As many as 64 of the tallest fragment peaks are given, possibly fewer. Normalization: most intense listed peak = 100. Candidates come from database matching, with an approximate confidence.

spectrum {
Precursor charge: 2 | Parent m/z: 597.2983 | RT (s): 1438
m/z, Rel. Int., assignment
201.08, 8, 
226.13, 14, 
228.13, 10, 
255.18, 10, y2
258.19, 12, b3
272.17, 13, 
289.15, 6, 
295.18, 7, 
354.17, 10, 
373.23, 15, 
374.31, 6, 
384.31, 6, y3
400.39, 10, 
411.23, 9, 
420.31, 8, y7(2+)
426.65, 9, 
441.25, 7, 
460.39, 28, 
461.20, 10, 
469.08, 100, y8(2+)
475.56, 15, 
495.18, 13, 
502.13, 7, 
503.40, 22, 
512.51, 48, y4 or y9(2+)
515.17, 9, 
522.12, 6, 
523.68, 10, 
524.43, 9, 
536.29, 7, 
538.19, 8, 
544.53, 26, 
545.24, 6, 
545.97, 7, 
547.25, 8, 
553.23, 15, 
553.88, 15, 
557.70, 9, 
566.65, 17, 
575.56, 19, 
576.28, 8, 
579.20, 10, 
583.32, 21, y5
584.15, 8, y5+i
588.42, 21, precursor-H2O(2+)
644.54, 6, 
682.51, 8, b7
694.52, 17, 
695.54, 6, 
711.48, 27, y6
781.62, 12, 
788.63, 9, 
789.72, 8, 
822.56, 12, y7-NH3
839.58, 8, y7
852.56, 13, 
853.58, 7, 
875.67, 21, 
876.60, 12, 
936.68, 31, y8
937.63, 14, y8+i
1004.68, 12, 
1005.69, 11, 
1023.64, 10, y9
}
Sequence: VASPQQAQEVH
Chance of being right: 99%
Modified residues: none
Precursor mass error: -1.3 ppm
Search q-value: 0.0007
Protein's organism: Arabidopsis thaliana
Neutral mass: 1192.582 Da
Specificity: one end was not made by the enzyme

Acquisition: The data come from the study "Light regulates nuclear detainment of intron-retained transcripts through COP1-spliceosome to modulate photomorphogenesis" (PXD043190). Species of origin: Arabidopsis thaliana. The proteins had been digested by trypsin. Instrument used: Orbitrap Fusion. Fragmentation used: HCD. Fragments were measured at unit resolution, so match them within 0.5 m/z.